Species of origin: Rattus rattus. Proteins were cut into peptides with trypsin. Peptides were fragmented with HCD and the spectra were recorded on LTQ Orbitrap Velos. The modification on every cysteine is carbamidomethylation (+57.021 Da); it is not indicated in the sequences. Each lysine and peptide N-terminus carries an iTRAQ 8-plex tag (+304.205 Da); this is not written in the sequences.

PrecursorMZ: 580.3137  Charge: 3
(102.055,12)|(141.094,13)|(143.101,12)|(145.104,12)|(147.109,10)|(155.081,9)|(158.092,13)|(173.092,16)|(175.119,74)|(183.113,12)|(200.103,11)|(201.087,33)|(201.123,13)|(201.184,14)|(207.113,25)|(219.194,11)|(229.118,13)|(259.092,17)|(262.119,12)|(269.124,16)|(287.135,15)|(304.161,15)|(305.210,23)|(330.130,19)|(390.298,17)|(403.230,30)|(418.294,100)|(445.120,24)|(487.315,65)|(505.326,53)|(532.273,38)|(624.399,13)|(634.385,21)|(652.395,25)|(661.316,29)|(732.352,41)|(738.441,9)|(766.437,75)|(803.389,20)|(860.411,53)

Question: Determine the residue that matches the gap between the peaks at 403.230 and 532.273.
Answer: Gap: 129.043 | Match: glutamate (E) | Residue mass: 129.043

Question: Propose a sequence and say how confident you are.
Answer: ISFNLGAAEEVER - almost certain

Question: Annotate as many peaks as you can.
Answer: 418.29 b1; 766.44 b4; 175.12 y1; 487.32 b2-H2O; 505.33 b2; 860.41 y8; 732.35 y6; 532.27 y4; 201.09 AE internal; 403.23 y3; 661.32 y5; 652.40 b3; 305.21 cleaved tag; 634.39 b3-H2O; 803.39 y7; 330.13 AEE internal; 259.09 EE internal; 390.30 a1; 173.09 AE-CO internal; 287.14 y2-NH3; 304.16 y2; 158.09 y1-NH3; 201.12 EV-CO internal; 229.12 EV internal; 624.40 a3; 262.12 FN internal; 102.06 E immonium; 200.10 GAA internal; 738.44 a4

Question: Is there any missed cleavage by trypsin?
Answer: Missed cleavages: none.

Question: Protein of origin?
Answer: Phosphatase and actin regulator 1 (Phactr1, P62024, Rattus norvegicus), residues 77 to 89.

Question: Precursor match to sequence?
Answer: Computed m/z 580.3141, giving -0.7 ppm error.

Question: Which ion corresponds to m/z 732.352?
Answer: m/z 732.352 represents y6, namely the last 6 residues (AEEVER), charge 1+.